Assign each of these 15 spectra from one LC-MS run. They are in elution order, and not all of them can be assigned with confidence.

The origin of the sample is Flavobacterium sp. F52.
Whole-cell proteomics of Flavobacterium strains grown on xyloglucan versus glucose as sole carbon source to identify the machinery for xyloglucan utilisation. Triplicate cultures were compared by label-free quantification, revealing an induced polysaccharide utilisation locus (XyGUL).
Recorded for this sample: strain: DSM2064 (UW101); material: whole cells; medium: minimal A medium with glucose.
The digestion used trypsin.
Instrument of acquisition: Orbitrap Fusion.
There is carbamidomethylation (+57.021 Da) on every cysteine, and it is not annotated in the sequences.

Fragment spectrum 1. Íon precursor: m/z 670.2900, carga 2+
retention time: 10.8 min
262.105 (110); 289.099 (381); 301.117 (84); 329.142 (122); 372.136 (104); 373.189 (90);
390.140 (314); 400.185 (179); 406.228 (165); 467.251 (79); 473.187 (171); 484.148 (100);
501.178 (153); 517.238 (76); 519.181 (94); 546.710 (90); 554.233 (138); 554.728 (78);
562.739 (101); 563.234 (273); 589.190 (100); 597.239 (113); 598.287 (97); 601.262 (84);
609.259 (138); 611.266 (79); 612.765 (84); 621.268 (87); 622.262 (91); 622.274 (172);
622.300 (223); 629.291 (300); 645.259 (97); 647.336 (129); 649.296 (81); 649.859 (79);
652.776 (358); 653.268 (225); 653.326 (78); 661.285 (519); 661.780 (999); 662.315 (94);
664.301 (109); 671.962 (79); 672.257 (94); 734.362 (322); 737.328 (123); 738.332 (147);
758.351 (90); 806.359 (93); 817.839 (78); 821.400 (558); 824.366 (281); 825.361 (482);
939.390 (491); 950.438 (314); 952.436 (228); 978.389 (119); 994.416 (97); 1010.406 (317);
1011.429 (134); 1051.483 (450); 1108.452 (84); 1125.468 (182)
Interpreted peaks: [(289.099, "b2"), (372.136, "b3-18"), (390.140, "b3"), (501.178, "b4-18"), (517.238, "y10-18^2"), (519.181, "b4"), (589.190, "b5-17"), (647.336, "y6"), (661.285, "prec-18^2"), (661.780, "prec-17^2"), (734.362, "y7"), (821.400, "y8"), (950.438, "y9"), (1051.483, "y10")]
Ranking:
- CQTESSGNISEK, 0.90
Calculated mass: 1338.5722 Da
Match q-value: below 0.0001

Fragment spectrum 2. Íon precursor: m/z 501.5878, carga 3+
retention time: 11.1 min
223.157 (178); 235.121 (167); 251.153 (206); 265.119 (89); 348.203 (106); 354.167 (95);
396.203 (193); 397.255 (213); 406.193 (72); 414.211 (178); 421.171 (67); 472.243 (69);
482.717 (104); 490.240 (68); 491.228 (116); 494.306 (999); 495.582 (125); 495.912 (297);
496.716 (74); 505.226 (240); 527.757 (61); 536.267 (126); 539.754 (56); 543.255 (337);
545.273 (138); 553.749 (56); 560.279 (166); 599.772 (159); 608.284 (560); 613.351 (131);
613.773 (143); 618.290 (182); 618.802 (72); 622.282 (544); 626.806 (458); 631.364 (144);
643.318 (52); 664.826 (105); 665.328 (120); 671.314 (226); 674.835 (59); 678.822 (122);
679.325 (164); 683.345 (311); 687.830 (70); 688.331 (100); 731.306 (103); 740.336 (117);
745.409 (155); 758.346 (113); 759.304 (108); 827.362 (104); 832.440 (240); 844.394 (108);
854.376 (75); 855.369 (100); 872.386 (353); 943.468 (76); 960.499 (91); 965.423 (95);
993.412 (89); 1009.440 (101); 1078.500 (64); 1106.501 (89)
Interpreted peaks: [(223.157, "a2"), (251.153, "b2"), (348.203, "int(PHI)"), (396.203, "b3-18"), (397.255, "y3"), (406.193, "int(LYE)"), (414.211, "b3"), (421.171, "int(YEQ)"), (472.243, "y8-17^2"), (494.306, "y4"), (495.582, "prec-18^3"), (495.912, "prec-17^3"), (496.716, "b8-17^2"), (505.226, "b8^2"), (536.267, "y9-18^2"), (543.255, "b4"), (545.273, "y9^2"), (553.749, "b9^2"), (613.773, "b10-17^2"), (618.290, "y10-17^2"), (622.282, "b10^2"), (626.806, "y10^2"), (631.364, "y5"), (643.318, "a5"), (671.314, "b5"), (674.835, "y11-17^2"), (678.822, "b11^2"), (679.325, "b11^2 13C"), (683.345, "y11^2"), (740.336, "b6-18"), (745.409, "y6"), (758.346, "b6"), (832.440, "y7"), (844.394, "a7"), (854.376, "b7-18"), (855.369, "b7-17"), (872.386, "b7"), (943.468, "y8-17"), (960.499, "y8"), (1009.440, "b8"), (1078.500, "a9"), (1106.501, "b9")]
Ranking:
- HLYEQSNHPHIK, 0.99
Calculated mass: 1501.7426 Da
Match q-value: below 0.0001

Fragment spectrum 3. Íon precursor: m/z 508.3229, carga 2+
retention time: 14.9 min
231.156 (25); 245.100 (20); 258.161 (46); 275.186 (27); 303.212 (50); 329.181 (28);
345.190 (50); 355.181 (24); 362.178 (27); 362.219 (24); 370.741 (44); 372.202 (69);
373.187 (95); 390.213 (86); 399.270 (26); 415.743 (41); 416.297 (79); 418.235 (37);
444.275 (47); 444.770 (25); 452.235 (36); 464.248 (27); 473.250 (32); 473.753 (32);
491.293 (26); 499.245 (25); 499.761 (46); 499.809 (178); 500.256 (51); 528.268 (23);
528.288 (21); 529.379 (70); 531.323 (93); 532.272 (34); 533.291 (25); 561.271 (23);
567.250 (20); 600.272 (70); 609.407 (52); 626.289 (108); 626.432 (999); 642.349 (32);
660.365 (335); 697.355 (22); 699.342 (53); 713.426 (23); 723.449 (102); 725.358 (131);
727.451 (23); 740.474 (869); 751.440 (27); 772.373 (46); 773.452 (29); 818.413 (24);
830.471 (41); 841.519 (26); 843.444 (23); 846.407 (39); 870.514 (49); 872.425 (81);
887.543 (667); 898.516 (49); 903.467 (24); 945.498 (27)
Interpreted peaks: [(258.161, "b2-18"), (303.212, "y2"), (362.219, "a3"), (370.741, "y6^2"), (372.202, "b3-18"), (373.187, "b3-17"), (390.213, "b3"), (399.270, "y3-17"), (416.297, "y3"), (444.275, "y7^2"), (499.809, "prec-17^2"), (529.379, "y4"), (609.407, "y5-17"), (626.432, "y5"), (713.426, "b6"), (723.449, "y6-17"), (740.474, "y6"), (841.519, "b7"), (870.514, "y7-17"), (887.543, "y7")]
Ranking:
- KFNPILKR, 0.99
Calculated mass: 1014.6338 Da
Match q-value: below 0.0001

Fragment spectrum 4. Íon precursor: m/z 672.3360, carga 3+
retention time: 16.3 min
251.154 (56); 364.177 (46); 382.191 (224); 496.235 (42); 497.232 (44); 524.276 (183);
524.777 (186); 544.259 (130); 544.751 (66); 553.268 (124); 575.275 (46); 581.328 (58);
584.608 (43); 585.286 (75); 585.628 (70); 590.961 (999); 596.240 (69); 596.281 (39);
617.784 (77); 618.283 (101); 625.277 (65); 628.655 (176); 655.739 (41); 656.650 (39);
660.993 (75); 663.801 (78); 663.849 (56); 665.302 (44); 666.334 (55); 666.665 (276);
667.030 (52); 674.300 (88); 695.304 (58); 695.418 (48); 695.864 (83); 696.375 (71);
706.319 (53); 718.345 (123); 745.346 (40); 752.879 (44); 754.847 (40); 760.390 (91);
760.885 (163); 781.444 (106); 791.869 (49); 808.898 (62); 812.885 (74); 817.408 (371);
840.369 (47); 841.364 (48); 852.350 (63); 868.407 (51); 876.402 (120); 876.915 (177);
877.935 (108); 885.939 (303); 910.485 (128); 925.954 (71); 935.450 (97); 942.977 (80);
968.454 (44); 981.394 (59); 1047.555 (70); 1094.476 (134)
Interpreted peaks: [(364.177, "b3-18"), (382.191, "b3"), (496.235, "b4"), (524.276, "y9^2"), (524.777, "y9^2 13C"), (544.259, "b9-18^2"), (544.751, "b9-17^2"), (553.268, "b9^2"), (581.328, "y5"), (590.961, "y15^3"), (617.784, "b10^2"), (618.283, "b10^2 13C"), (625.277, "b5"), (628.655, "y16^3"), (666.334, "prec-18^3"), (666.665, "prec-17^3"), (695.864, "y12^2"), (760.390, "y13^2"), (760.885, "y13^2 13C"), (781.444, "y7"), (808.898, "y14-17^2"), (817.408, "y14^2"), (840.369, "b7"), (876.402, "b15-18^2"), (876.915, "b15-17^2"), (885.939, "y15^2"), (910.485, "y8"), (925.954, "b16-18^2"), (968.454, "b8"), (1047.555, "y9")]
Ranking:
- MLHNESQKHESIFTSVK, 0.99
Calculated mass: 2013.9942 Da
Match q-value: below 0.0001

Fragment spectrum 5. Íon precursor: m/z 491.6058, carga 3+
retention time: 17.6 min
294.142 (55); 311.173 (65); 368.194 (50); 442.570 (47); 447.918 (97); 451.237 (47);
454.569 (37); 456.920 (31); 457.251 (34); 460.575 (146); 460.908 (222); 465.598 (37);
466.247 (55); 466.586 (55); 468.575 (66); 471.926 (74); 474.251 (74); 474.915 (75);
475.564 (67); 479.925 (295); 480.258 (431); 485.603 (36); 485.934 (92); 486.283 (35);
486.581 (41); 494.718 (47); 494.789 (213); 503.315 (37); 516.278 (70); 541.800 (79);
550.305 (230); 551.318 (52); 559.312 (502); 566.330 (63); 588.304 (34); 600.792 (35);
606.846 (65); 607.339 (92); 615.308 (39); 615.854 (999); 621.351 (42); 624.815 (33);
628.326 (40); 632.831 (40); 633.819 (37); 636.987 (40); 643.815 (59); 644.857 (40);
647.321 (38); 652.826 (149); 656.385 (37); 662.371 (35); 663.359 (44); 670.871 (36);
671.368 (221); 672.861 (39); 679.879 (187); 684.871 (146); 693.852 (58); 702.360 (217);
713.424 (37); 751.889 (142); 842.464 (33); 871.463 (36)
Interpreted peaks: [(485.603, "prec-18^3"), (485.934, "prec-17^3"), (486.283, "y8-17^2"), (494.789, "y8^2"), (550.305, "y9-18^2"), (559.312, "y9^2"), (606.846, "y10-18^2"), (607.339, "y10-17^2"), (615.854, "y10^2"), (670.871, "y11-18^2"), (671.368, "y11-17^2"), (679.879, "y11^2")]
Ranking:
- NQLELDRDKLTK, 0.90
Calculated mass: 1471.7995 Da
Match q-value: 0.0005

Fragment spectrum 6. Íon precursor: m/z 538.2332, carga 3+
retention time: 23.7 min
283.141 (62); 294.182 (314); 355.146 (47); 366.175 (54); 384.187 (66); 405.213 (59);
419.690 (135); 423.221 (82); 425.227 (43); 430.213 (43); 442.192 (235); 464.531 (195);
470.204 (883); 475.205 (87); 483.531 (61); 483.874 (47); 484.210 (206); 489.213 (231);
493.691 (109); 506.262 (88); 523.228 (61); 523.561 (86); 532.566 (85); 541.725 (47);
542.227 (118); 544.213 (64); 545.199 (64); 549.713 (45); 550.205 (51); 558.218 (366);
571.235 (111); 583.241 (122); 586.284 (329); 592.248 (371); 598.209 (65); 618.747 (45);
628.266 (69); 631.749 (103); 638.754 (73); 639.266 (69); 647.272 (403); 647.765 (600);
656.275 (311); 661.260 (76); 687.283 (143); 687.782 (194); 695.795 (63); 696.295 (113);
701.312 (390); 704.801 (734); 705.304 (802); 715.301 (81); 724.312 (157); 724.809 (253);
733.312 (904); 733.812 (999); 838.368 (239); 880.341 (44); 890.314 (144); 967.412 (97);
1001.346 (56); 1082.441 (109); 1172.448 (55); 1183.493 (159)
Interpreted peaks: [(283.141, "int(GPQ)"), (294.182, "y2"), (384.187, "int(GPQT)"), (405.213, "y3-18"), (419.690, "y6^2"), (423.221, "y3"), (430.213, "b4"), (442.192, "int(PQTD)"), (470.204, "y11^3"), (475.205, "y7-18^2"), (484.210, "y7^2"), (489.213, "y12^3"), (532.566, "prec-17^3"), (541.725, "y8^2"), (545.199, "int(EHDY)"), (571.235, "int(PQTDE)"), (583.241, "y9-18^2"), (586.284, "y4"), (592.248, "y9^2"), (628.266, "b6-18"), (647.272, "y10-18^2"), (647.765, "y10-17^2"), (656.275, "y10^2"), (695.795, "y11-18^2"), (696.295, "y11-17^2"), (701.312, "y5"), (704.801, "y11^2"), (705.304, "y11^2 13C"), (724.312, "y12-18^2"), (724.809, "y12-17^2"), (733.312, "y12^2"), (733.812, "y12^2 13C"), (838.368, "y6"), (967.412, "y7"), (1082.441, "y8"), (1172.448, "b10-18"), (1183.493, "y9")]
Ranking:
- FGPQTDEHDYEFK, 0.99
Calculated mass: 1611.6842 Da
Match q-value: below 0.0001

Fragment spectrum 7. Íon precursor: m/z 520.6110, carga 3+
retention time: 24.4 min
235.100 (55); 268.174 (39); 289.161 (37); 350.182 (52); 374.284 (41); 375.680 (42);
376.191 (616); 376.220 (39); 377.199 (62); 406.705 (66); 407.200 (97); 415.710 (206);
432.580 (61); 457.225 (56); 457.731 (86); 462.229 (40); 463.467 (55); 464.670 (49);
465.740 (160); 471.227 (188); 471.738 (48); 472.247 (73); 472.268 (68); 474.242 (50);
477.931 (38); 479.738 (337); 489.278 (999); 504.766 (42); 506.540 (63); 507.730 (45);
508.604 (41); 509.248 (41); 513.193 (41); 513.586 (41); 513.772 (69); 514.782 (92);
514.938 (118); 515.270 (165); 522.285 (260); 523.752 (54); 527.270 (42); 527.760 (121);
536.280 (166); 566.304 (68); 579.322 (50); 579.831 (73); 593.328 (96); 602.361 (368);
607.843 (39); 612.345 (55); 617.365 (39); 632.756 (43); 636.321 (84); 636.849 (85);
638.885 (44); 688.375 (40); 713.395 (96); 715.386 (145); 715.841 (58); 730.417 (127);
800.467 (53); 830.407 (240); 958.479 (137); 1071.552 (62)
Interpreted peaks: [(268.174, "b2-17"), (289.161, "y3"), (376.191, "y4"), (406.705, "b7-18^2"), (407.200, "b7-17^2"), (415.710, "b7^2"), (471.227, "b8-17^2"), (472.247, "y5-17"), (479.738, "b8^2"), (489.278, "y5"), (514.938, "prec-17^3"), (515.270, "prec-17^3 13C"), (527.270, "b9-18^2"), (536.280, "b9^2"), (602.361, "y6"), (713.395, "y7-17"), (715.386, "b6"), (730.417, "y7"), (830.407, "b7"), (1071.552, "b9")]
Ranking:
- KRPEGFDQLISGGR, 0.75
- KRPEGFDQLLSGGR, 0.15
These differ only by I and L, which have the same mass.

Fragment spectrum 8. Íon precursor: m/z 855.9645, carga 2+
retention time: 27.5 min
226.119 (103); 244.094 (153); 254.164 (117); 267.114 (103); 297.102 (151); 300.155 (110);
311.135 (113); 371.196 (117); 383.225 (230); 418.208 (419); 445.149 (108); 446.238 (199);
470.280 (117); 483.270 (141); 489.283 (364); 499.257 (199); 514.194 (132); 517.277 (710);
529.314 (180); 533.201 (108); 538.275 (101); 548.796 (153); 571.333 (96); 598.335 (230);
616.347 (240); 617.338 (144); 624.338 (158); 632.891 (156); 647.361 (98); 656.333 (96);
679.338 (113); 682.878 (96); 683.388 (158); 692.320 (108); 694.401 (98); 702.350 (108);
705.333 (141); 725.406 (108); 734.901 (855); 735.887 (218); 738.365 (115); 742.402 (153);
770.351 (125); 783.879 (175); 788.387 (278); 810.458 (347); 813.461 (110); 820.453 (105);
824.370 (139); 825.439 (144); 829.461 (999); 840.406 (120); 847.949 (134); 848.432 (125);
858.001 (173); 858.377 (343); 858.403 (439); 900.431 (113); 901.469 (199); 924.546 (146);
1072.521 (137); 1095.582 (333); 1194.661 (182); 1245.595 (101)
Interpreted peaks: [(418.208, "b4"), (446.238, "int(FQAV)"), (489.283, "a5"), (499.257, "b5-18"), (517.277, "b5"), (598.335, "b6-18"), (616.347, "b6"), (647.361, "y12^2"), (656.333, "b7-17"), (682.878, "y13^2"), (788.387, "b8"), (810.458, "y7"), (820.453, "y15^2"), (901.469, "b9"), (1095.582, "y10"), (1194.661, "y11")]
Ranking:
- AFQAVVGDLPQANKPR, 0.90
Calculated mass: 1709.9213 Da
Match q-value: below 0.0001

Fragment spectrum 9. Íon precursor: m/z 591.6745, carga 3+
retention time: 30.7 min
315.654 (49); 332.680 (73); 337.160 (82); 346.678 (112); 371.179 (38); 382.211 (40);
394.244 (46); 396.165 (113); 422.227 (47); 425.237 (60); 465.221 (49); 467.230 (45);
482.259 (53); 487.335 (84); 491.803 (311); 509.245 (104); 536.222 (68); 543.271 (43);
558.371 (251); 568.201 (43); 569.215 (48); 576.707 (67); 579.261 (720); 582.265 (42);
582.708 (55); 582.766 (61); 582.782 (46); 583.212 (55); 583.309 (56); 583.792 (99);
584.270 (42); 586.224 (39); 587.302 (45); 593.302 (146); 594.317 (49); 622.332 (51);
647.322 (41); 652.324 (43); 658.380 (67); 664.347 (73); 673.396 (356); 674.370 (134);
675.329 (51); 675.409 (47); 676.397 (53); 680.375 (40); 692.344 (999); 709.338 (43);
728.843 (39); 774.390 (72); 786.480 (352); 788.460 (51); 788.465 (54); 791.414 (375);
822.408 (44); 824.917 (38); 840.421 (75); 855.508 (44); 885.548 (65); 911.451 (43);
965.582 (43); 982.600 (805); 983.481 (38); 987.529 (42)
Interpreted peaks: [(337.160, "b3"), (346.678, "b6^2"), (425.237, "int(PVID)"), (465.221, "b4"), (487.335, "y4"), (491.803, "y9^2"), (558.371, "y5"), (579.261, "b5"), (664.347, "a6"), (673.396, "y6"), (692.344, "b6"), (774.390, "b7-17"), (786.480, "y7"), (791.414, "b7"), (885.548, "y8"), (965.582, "y9-17"), (982.600, "y9"), (987.529, "b9")]
Ranking:
- AHQQNIVPVIDAALRK, 0.99
Calculated mass: 1772.0057 Da
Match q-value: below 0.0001

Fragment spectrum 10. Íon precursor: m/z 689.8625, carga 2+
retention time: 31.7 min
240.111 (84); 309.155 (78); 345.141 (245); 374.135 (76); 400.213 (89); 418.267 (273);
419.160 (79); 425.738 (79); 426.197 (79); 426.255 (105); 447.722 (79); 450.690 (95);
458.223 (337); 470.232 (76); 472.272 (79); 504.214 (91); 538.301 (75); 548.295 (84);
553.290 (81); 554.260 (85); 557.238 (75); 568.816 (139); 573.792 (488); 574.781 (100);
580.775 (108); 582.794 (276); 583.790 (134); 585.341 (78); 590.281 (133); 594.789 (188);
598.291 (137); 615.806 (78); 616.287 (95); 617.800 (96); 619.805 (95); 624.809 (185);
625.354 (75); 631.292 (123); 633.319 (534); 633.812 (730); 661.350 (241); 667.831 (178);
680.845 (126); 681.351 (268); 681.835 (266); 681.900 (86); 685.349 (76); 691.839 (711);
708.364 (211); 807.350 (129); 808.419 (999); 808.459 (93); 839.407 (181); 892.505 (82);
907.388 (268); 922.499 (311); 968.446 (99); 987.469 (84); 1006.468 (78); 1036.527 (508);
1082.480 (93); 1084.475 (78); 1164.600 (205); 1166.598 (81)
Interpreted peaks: [(345.141, "int(TQD)"), (418.267, "y4"), (458.223, "b4"), (553.290, "b5-18"), (573.792, "y10-18^2"), (582.794, "y10^2"), (624.809, "y11-17^2"), (633.319, "y11^2"), (661.350, "y6"), (681.351, "prec-17^2"), (808.419, "y7"), (1036.527, "y9"), (1164.600, "y10")]
Ranking:
- ITQDIFNESLAK, 0.99
Calculated mass: 1377.7140 Da
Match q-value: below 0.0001

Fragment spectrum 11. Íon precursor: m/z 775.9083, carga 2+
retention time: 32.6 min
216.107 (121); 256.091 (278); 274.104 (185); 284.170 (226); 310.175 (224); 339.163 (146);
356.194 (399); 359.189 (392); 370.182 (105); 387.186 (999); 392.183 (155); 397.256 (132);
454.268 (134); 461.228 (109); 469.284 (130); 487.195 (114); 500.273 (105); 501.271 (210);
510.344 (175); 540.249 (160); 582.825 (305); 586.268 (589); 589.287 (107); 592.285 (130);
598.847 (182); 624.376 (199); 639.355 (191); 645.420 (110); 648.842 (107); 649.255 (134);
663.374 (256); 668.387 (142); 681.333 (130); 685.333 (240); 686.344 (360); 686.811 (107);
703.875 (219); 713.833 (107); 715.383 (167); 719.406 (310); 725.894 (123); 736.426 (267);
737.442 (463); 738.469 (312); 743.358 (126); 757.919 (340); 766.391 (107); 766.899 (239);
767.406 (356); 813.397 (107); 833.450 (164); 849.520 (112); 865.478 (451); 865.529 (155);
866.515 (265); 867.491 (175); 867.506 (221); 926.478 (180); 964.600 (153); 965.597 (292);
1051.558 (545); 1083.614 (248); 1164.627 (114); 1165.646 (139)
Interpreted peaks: [(256.091, "b3-18"), (274.104, "b3"), (359.189, "a4"), (387.186, "b4"), (500.273, "b5"), (582.825, "y10^2"), (639.355, "y11^2"), (686.344, "b6"), (703.875, "y12^2"), (719.406, "y7-17"), (736.426, "y7"), (766.899, "prec-18^2"), (767.406, "prec-17^2"), (865.478, "y8"), (1051.558, "y9"), (1164.627, "y10")]
Ranking:
- GSEIIWEGAYLGKK, 0.90
Calculated mass: 1549.8140 Da
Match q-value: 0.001

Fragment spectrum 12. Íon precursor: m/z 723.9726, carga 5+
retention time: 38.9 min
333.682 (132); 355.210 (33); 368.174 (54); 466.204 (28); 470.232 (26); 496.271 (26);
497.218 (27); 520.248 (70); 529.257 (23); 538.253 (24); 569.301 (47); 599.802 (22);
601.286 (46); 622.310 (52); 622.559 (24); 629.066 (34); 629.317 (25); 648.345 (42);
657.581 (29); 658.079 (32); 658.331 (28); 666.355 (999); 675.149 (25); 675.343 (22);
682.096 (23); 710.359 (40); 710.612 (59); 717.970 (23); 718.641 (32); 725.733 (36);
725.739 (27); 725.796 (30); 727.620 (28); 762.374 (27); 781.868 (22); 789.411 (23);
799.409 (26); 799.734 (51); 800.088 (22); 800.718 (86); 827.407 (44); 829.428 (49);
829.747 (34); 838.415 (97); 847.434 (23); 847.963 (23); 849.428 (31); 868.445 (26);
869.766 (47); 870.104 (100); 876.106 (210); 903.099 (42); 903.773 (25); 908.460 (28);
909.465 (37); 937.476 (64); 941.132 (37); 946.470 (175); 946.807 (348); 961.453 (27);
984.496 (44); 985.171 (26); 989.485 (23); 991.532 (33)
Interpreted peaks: [(333.682, "y6^2"), (355.210, "y3"), (368.174, "b3"), (470.232, "y4"), (497.218, "b4"), (520.248, "int(PVDHA)"), (569.301, "y5"), (648.345, "y6-18"), (666.355, "y6"), (800.718, "b21^3"), (838.415, "b22^3"), (847.963, "y16^2"), (876.106, "b23^3"), (908.460, "b24^3"), (946.470, "b25^3"), (946.807, "b25^3 13C"), (961.453, "b16^2")]
Ranking:
- MVHEMIDEFGKDKYVVNLGHGILPNIPVDHAK, 0.90
Calculated mass: 3614.8378 Da
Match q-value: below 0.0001

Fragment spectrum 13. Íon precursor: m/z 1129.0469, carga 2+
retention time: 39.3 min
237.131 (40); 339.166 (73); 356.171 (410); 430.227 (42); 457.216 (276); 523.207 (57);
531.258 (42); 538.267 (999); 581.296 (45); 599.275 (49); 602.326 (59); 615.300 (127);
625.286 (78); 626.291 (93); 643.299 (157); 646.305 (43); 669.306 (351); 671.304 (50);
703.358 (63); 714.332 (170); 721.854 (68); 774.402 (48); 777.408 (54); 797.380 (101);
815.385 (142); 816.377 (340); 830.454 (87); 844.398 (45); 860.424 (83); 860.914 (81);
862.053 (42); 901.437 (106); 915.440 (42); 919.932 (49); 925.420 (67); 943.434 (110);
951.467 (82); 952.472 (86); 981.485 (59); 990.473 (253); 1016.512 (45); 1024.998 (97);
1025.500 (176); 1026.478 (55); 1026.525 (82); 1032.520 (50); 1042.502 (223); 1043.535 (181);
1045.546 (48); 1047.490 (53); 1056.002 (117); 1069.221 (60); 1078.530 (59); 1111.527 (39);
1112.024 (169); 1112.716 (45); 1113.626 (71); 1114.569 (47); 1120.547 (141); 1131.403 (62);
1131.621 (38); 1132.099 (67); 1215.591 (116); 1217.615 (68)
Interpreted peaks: [(356.171, "b3"), (457.216, "b4"), (538.267, "y4"), (599.275, "b11-17^2"), (615.300, "a5"), (625.286, "b5-18"), (643.299, "b5"), (669.306, "y5"), (714.332, "b6"), (721.854, "y12^2"), (797.380, "b7-18"), (815.385, "b7"), (816.377, "y6"), (860.424, "b15^2"), (915.440, "y7"), (925.420, "b8-18"), (943.434, "b8"), (951.467, "y16^2"), (981.485, "b17-18^2"), (990.473, "b17^2"), (1024.998, "y17^2"), (1025.500, "y17^2 13C"), (1026.525, "y8-17"), (1042.502, "b9"), (1043.535, "y8"), (1047.490, "b18-17^2"), (1056.002, "b18^2"), (1120.547, "prec-17^2"), (1215.591, "y10")]
Ranking:
- AHFTWATQVGDKVFMPYMK, 0.99
Calculated mass: 2256.0860 Da
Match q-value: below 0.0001

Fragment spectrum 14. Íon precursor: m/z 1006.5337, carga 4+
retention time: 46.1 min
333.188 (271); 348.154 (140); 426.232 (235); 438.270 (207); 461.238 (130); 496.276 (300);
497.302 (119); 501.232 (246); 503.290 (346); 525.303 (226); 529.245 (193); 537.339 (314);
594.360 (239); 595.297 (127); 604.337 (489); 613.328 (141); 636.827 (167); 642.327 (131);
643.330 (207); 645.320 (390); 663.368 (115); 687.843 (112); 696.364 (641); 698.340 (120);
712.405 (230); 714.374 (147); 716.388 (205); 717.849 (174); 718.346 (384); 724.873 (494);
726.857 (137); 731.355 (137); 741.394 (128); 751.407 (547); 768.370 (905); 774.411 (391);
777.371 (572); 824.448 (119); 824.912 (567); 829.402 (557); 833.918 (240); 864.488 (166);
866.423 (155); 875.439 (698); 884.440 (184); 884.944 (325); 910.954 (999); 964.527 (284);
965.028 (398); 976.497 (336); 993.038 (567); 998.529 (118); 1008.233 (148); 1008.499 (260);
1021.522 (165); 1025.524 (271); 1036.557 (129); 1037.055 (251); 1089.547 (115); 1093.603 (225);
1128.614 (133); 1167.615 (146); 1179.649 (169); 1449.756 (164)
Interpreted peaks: [(333.188, "y3"), (461.238, "int(PVYT)"), (503.290, "y5"), (537.339, "int(PALVVG)"), (604.337, "y6"), (613.328, "b7"), (687.843, "y13-17^2"), (696.364, "y13^2"), (714.374, "b8"), (724.873, "y14^2"), (751.407, "y7"), (774.411, "y15^2"), (829.402, "b9"), (864.488, "y8"), (964.527, "y19^2"), (965.028, "y19^2 13C"), (993.038, "y20^2"), (1008.499, "b11-17"), (1025.524, "b11"), (1036.557, "y21^2"), (1037.055, "y21^2 13C"), (1128.614, "y23^2")]
Ranking:
- VTLGAGNTDPVYTYTLTALSGPALVVGPQTSNLFTGLSAR, 0.90
Calculated mass: 4022.1001 Da
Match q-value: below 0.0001

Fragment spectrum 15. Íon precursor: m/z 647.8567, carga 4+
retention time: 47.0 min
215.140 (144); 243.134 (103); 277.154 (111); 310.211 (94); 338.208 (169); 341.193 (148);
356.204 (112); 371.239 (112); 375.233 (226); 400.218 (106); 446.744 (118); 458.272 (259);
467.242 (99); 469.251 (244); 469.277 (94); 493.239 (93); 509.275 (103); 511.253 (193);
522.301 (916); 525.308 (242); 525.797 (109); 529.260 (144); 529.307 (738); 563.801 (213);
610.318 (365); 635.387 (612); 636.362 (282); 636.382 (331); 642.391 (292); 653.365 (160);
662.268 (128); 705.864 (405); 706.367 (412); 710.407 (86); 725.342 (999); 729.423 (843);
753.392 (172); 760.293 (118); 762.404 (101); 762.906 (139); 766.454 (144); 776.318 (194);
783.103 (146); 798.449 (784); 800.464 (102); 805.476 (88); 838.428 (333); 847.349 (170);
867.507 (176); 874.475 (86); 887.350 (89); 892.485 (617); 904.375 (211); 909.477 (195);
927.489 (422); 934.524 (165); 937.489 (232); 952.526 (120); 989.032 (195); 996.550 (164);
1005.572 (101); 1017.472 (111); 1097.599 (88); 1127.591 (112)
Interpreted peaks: [(215.140, "a2"), (243.134, "b2"), (338.208, "b3-18"), (341.193, "y3"), (467.242, "b4-18"), (525.308, "y5"), (653.365, "y6"), (705.864, "y13^2"), (706.367, "y13^2 13C"), (710.407, "b6"), (753.392, "y14-18^2"), (762.404, "y14^2"), (762.906, "y14^2 13C"), (766.454, "y7"), (805.476, "b7-18"), (867.507, "y8"), (874.475, "y16-18^2"), (934.524, "b8-18"), (952.526, "b8"), (996.550, "y9")]
Ranking:
- ELLEKPIELLDGIEETLQALHGK, 0.99
Calculated mass: 2587.4109 Da
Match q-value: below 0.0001
Probable second peptide in the scan: NQFAEANAGLEYLFSLR (3+, m/z 648.32): y3 375.233, y4 522.301, y5 635.387, y6 798.449, y7 927.489, y9 1097.599